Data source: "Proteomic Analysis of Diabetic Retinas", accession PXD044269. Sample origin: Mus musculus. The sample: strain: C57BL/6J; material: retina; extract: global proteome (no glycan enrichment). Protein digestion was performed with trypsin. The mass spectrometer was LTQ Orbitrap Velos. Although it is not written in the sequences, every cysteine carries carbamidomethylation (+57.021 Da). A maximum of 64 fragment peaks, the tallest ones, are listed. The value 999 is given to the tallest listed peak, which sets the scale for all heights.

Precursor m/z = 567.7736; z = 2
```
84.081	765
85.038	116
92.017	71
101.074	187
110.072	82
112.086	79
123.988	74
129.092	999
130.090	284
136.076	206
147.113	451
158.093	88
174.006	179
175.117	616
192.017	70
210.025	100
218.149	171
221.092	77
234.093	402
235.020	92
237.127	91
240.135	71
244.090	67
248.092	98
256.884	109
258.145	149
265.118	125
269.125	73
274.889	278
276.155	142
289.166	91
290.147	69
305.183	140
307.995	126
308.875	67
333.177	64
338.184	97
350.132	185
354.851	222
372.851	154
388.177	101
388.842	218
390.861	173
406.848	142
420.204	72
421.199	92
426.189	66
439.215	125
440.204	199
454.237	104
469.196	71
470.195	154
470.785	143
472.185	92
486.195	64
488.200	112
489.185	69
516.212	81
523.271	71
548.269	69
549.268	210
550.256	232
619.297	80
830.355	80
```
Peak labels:
ion	m/z
y1	147.113
y3	305.183
y4	420.204
y6	548.269
y7	619.297
b4	388.177
b9	830.355
b11-NH3(2+)	486.195
Imm-K-NH3	84.081
Putative IDs:
1. KGSDQAGADASK, 90%
Mods: none
Chemical formula: C44H75N15O20
Calculated monoisotopic mass: 1133.5313 Da
Taxon: Mus musculus
Measured neutral mass: 1133.533 Da
Residues the ladder does not order: K1-D4, G7-A8, A10-S11